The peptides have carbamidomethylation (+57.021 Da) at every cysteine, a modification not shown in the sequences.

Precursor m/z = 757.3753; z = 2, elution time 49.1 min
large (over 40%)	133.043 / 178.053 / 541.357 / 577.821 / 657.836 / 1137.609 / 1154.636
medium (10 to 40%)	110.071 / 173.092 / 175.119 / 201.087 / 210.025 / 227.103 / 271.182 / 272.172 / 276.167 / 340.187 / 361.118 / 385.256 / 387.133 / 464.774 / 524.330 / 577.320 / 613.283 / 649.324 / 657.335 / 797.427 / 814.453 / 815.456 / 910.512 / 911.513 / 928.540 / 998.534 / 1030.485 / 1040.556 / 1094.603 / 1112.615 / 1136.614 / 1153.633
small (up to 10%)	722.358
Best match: AECPELSADLRPR [almost certain]
Modifications: only the fixed ones
Theoretical neutral mass: 1512.7355 Da
Matched intensity: 47%
Backbone bonds with an ion: 6 of 12
Source protein: Alpha-tocopherol transfer protein (Ttpa, Q8BWP5)
Protein's organism: Mus musculus
Matched peaks:
imm C(cam)	133.043
y4	541.357
y2	272.172
b3	361.118
y10-NH3	1136.614
internal ECP	387.133
b2	201.087
y7-NH3	797.427
a2	173.092
y10^2+	577.320
y7	814.453
y1	175.119
y4-NH3	524.330
y10	1153.633
y8-NH3	910.512
y11^2+	657.335
b11-NH3^2+	613.283
internal PEL	340.187

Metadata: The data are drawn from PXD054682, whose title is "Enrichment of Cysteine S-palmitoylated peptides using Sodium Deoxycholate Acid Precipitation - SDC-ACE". The study covers Acyrthosiphon pisum and Mus musculus. Sample conditions: material: tissue membrane protein fraction (pooled TMT mix of six tissues); tmt channels: kidney, heart, brain, liver, brown adipose tissue, white adipose tissue (2 replicates each), tissue mixture; extract: SDC-ACE enriched de-palmitoylated peptides; method: TMTpro labelling, high pH RP fractionation, Orbitrap Exploris 480, HCD; fraction: high pH fraction 03. The protease used was trypsin. Fragmented by HCD.